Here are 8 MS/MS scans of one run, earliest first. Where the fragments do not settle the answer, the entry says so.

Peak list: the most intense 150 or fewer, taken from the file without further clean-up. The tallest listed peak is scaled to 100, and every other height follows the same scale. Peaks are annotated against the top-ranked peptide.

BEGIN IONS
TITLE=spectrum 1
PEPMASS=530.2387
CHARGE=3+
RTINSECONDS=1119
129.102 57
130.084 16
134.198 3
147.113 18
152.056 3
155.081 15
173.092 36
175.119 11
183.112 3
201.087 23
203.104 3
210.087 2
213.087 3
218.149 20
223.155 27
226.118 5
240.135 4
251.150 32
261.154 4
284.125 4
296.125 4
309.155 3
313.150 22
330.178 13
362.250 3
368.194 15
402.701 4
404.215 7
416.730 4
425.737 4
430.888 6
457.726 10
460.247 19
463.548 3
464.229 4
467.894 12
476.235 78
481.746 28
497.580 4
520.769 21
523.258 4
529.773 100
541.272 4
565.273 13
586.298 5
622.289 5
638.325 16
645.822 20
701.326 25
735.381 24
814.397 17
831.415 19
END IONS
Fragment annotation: 147.113 y1 +K, 218.149 y2 +A, 404.215 y4 +GE, 541.272 y5 +H, 638.325 y6 +P, 735.381 y7 +P, 368.194 y7^2+, 463.548 y12^3+, 201.087 b2 +AE, 129.102 y1-H2O, 130.084 y1-NH3, 523.258 y5-H2O, 402.701 y8-H3PO4^2+, 645.822 y12-H3PO4^2+, 284.125 b3-H2O, 173.092 a2, 497.580 prec-H3PO4^3+
Proposed peptide: AETEKQS[+79.9663]PPHGEAK (98%)
Mods: phosphorylation on S7
Matched intensity: 34%
Protein match: Brefeldin A-inhibited guanine nucleotide-exchange protein 1 (ARFGEF1, Q9Y6D6)
Protein positions: 46-59

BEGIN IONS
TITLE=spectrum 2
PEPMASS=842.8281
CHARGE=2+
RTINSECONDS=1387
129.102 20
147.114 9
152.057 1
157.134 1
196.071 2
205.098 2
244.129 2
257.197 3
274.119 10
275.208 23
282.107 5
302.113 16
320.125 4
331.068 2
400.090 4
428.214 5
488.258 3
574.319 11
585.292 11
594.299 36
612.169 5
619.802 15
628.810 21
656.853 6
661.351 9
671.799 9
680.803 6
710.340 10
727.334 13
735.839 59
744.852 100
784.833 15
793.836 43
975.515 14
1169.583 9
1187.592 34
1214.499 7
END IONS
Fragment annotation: 147.114 y1 +K, 275.208 y2 +K, 574.319 y5 +PSD, 661.351 y6 +S, 975.515 y9 +GKE, 488.258 y9^2+, 1187.592 y11 +PD, 594.299 y11^2+, 331.068 b2 +S[+79.9663]Y, 129.102 y1-H2O, 257.197 y2-H2O, 1169.583 y11-H2O, 585.292 y11-H2O^2+, 628.810 y12-H3PO4^2+, 710.340 y13-H3PO4^2+, 400.090 b3-H3PO4, 612.169 b5-H3PO4, 793.836 prec-H3PO4^2+, 244.129 internal-DK, 428.214 internal-PSDK
Proposed peptide: S[+79.9663]YS[+79.9663]PDGKESPSDKK (90%) or SY[+79.9663]S[+79.9663]PDGKESPSDKK (10%)
Mods: phosphorylation on S1 and phosphorylation on S3
Matched intensity: 50%
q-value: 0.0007
Protein match: Matrin-3 (MATR3, P43243)
Protein positions: 596-609

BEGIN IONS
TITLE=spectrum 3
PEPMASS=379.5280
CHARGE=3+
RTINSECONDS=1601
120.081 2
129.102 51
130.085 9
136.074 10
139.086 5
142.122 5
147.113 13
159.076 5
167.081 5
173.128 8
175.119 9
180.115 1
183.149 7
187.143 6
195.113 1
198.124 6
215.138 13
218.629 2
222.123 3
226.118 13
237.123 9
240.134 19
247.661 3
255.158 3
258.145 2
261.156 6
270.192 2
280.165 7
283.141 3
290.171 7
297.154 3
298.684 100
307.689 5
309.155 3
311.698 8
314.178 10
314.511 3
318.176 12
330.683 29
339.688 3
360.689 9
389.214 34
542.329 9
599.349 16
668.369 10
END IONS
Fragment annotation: 147.113 y1 +K, 261.156 y2 +N, 318.176 y3 +G, 389.214 y4 +A, 195.113 y4^2+, 599.349 y6 +PL, 129.102 y1-H2O, 130.085 y1-NH3, 668.369 y7-H3PO4, 215.138 a2
Proposed peptide: LEKS[+79.9663]PLAGNK (99%)
Mods: phosphorylation on S4
Matched intensity: 34%
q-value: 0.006
Protein match: Lysine-specific demethylase PHF2 (PHF2, O75151)
Protein positions: 622-631

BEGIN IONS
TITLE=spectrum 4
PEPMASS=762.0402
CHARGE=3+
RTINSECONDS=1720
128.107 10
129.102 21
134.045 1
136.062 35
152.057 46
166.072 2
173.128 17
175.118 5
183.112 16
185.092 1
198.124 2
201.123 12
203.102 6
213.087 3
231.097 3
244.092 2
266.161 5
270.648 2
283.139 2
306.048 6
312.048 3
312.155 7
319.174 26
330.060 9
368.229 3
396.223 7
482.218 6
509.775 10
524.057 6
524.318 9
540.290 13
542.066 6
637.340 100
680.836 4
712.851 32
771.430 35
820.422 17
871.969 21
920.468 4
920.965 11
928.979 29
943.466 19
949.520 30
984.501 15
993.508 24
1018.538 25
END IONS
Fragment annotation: 175.118 y1 +R, 540.290 y5, 270.648 y5^2+, 637.340 y6 +P, 319.174 y6^2+, 949.520 y9 +PSK, 820.422 y15^2+, 920.965 y18^2+ +GGS, 201.123 b2 +VT, 1018.538 y10-H3PO4, 509.775 y10-H3PO4^2+, 771.430 y15-H3PO4^2+, 871.969 y18-H3PO4^2+, 928.979 y19-H3PO4^2+, 993.508 y20-H3PO4^2+, 183.112 b2-H2O, 312.155 b3-H2O, 173.128 a2, 185.092 internal-SP, 203.102 internal-TE-CO, 213.087 internal-TE-H2O, 231.097 internal-TE, 244.092 internal-EN, 283.139 internal-PQG, 396.223 internal-PQGI, 524.318 internal-PQGIK
Proposed peptide: VTENGGSPQGIKS[+79.9663]PSKPPGPNR (90%)
Mods: phosphorylation on S13
Matched intensity: 65%
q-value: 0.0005
Protein match: Ras-responsive element-binding protein 1 (RREB1, Q92766)
Protein positions: 30-51

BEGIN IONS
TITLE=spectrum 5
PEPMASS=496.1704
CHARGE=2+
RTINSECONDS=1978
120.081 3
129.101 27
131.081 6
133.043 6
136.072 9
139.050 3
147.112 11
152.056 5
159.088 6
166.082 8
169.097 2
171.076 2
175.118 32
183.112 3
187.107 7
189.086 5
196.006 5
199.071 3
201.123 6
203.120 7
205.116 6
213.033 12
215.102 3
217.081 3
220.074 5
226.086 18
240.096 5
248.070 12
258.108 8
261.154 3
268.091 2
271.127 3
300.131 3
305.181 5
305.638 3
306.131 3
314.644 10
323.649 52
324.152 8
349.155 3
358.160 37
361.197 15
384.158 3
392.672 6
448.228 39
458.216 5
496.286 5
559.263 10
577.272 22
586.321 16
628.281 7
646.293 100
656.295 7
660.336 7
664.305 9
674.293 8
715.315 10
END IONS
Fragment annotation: 175.118 y1 +R, 361.197 y2 +W, 448.228 y3 +S, 577.272 y4 +E, 248.070 b2 +SC[+57.0215], 559.263 y4-H2O, 646.293 y5-H3PO4, 323.649 y5-H3PO4^2+, 220.074 a2, 189.086 internal-ES-CO, 199.071 internal-ES-H2O, 217.081 internal-ES, 133.043 C(cam) immonium, 324.152 y5-H3PO4^2+ isotope
Proposed peptide: SC[+57.0215]S[+79.9663]ESWR (99%)
Mods: carbamidomethylation on C2 and phosphorylation on S3
Matched intensity: 50%
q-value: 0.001
Protein match: Rho guanine nucleotide exchange factor 18 (ARHGEF18, Q6ZSZ5)
Protein positions: 85-91

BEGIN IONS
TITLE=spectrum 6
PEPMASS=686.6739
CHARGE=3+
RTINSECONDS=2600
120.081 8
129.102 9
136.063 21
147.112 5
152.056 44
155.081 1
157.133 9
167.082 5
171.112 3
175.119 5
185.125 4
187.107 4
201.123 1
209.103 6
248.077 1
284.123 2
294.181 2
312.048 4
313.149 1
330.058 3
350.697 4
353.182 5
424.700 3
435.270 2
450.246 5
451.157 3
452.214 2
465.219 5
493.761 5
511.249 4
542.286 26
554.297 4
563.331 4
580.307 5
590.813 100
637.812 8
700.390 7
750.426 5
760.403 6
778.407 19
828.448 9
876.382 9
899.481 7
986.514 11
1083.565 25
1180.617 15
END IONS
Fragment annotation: 175.119 y1 +R, 986.514 y8, 493.761 y8^2+, 1083.565 y9 +P, 542.286 y9^2+, 1180.617 y10 +P, 590.813 y10^2+, 187.107 b2 +SV, 155.081 internal-GP, 171.112 internal-LG, 294.181 internal-PPV, 353.182 internal-TGPP
Proposed peptide: SVLGPVS[+79.9663]TGPPPVNKPEM[+15.9949]R (70%) or S[+79.9663]VLGPVSTGPPPVNKPEM[+15.9949]R (10%) or SVLGPVST[+79.9663]GPPPVNKPEM[+15.9949]R (10%)
Protein match: Protein FAM90A27P (FAM90A27P, A6NNH2)
Protein positions: 159-177

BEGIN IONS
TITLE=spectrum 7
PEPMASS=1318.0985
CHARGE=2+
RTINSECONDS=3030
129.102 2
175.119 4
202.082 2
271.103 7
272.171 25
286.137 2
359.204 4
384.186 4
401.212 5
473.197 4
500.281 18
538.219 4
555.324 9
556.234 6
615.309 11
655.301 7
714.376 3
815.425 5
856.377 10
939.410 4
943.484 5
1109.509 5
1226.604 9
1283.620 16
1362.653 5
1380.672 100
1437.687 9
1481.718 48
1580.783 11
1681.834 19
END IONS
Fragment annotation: 175.119 y1 +R, 272.171 y2 +P, 401.212 y3 +E, 500.281 y4 +V, 615.309 y5 +D, 714.376 y6 +V, 815.425 y7 +T, 943.484 y8 +Q, 1226.604 y11 +PGE, 1283.620 y12 +G, 1380.672 y13 +P, 1481.718 y14 +T, 1580.783 y15 +V, 1681.834 y16 +T, 202.082 b2 +SN, 1362.653 y13-H2O, 271.103 b3-H3PO4, 384.186 b4-H3PO4, 556.234 b6-H3PO4, 856.377 b9-H3PO4, 286.137 internal-IDG
Proposed peptide: SNS[+79.9663]IDGSNVTVTPGPGEQTVDVEPR (75%) or SNSIDGS[+79.9663]NVTVTPGPGEQTVDVEPR (25%)
Protein match: Transcriptional-regulating factor 1 (TRERF1, Q96PN7)
Protein positions: 756-780

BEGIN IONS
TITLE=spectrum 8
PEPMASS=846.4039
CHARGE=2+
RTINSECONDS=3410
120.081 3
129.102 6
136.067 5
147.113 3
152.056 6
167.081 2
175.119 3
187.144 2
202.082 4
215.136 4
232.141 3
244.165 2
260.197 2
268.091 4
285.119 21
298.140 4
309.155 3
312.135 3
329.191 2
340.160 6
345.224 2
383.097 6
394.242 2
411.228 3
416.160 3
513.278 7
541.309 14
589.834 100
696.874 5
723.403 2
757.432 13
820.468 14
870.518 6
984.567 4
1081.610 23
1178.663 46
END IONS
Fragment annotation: 175.119 y1 +R, 232.141 y2 +G, 345.224 y3 +L, 757.432 y8, 870.518 y9 +L, 984.567 y10 +N, 1081.610 y11 +P, 541.309 y11^2+, 1178.663 y12 +P, 589.834 y12^2+, 202.082 b2 +SN, 383.097 b3 +T[+79.9663], 696.874 y14-H3PO4^2+, 285.119 b3-H3PO4, 416.160 b4-H3PO4, 309.155 internal-PPN
Proposed peptide: SNT[+79.9663]MPPNLGNAGLLGR (98%)
Mods: phosphorylation on T3
Matched intensity: 76%
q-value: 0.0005
Protein match: SH3KBP1-binding protein 1 (SHKBP1, Q8TBC3)
Protein positions: 161-176

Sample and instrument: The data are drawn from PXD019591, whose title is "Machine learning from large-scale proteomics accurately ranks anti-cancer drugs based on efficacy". Taxon: Homo sapiens. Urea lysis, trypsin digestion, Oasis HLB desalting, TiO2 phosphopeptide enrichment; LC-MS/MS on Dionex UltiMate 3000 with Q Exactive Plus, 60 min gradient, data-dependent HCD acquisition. Conditions of this sample: material: cancer cell line. Peptides were generated by digestion with trypsin. The spectra were recorded on Q Exactive Plus.